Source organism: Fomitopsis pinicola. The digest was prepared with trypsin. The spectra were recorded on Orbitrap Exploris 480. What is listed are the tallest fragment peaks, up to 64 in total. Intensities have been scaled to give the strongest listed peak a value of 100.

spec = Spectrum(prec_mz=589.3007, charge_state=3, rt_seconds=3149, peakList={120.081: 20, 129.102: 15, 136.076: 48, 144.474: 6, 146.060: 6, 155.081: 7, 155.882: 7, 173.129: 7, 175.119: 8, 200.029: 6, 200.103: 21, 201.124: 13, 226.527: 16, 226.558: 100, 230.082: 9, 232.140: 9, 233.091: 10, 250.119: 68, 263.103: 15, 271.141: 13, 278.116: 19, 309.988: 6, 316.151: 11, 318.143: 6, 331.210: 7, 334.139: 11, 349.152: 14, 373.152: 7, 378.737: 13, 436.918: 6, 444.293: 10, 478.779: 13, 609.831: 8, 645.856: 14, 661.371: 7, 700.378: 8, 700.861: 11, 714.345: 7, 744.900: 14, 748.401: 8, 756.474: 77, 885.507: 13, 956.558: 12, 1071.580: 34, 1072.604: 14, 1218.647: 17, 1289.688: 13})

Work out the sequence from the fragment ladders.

The 3+ precursor ion, m/z 589.3007, has neutral mass 1764.880 Da.

y ladder, read from the C-terminal end, beginning with water plus a proton (19.018):
y1 175.119: +156.101 = R
y2 232.140: +57.021 = G
y3 331.210: +99.070 = V
y4 444.293: +113.083 = L/I
y? 756.474: +312.181 = a stretch that the mass alone does not identify
y? 885.507: +129.033 = E
y? 956.558: +71.051 = A
y? 1071.580: +115.022 = D
y? 1218.647: +147.067 = F
y? 1289.688: +71.041 = A
From the last y ion to the whole peptide (MH+): 476.20 = a stretch that the mass alone does not identify

b ions, from the N-terminus, starting at a proton (1.007):
b2 278.116: +277.109 = possibly N + Y
b3 349.152: +71.036 = A

From b 349.152, y 1289.688 and the neutral mass: 128.05 = Q

These steps get as far as [277.109 Da]AQAFDAE[312.181 Da]LVGR, leaving the gaps open. Mass does not tell L from I, so L stands for either.

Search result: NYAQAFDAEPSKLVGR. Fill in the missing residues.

277.109: NY, 277.106 by calculation
312.181: PSK, 312.180 by calculation
Peptide mass: 1764.879 Da (calculated).

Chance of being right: 99%
Fragment matches:
175.119: y1
232.140: y2
331.210: y3
444.293: y4
756.474: y7
378.737: y7++
885.507: y8
956.558: y9
478.779: y9++
1071.580: y10
1218.647: y11
609.831: y11++
1289.688: y12
744.900: y14++
278.116: b2
349.152: b3
700.378: y13-H2O++
700.861: y13-NH3++
250.119: a2
200.103: int AQ
263.103: int FD
271.141: int AQA
334.139: int AFD
120.081: imm(F)
136.076: imm(Y)